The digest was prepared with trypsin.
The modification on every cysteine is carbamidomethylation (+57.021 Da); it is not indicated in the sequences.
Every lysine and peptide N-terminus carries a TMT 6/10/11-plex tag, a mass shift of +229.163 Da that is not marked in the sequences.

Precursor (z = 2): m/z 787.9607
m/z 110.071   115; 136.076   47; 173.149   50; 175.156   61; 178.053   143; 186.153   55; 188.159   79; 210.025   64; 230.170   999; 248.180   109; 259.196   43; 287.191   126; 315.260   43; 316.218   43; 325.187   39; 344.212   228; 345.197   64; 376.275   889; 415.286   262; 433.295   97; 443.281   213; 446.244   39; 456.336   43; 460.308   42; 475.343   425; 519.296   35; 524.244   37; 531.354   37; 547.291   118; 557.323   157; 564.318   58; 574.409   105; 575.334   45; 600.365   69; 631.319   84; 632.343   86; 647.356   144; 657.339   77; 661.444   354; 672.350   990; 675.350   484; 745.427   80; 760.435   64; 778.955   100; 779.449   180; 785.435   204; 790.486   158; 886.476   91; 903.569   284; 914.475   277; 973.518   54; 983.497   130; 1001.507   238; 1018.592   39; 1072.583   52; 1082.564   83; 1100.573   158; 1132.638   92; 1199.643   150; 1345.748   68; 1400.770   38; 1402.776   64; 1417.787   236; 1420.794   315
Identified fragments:
376.28 y(1)
475.34 y(2)
574.41 y(3)
661.44 y(4)
790.49 y(5)
903.57 y(6)
1018.59 y(7)
1132.64 y(8)
287.19 b(1)
344.21 b(2)
443.28 b(3)
557.32 b(4)
672.35 b(5)
785.44 b(6)
914.48 b(7)
1001.51 b(8)
1100.57 b(9)
1199.64 b(10)
983.50 b(8)-H2O
1082.56 b(9)-H2O
259.20 a(1)
316.22 a(2)
415.29 a(3)
886.48 a(7)
973.52 a(8)
1072.58 a(9)
778.96 precursor-H2O^2
779.45 precursor-NH3^2
230.17 cleaved tag
Candidate: GGVNDLESVVK
Est. probability: 99%
Modified residues: only the fixed ones | Molecular formula: C63[13C]8H121N15[15N]2O22 | Mass error: -0.8 ppm | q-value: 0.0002 | Stretches of unproven order: none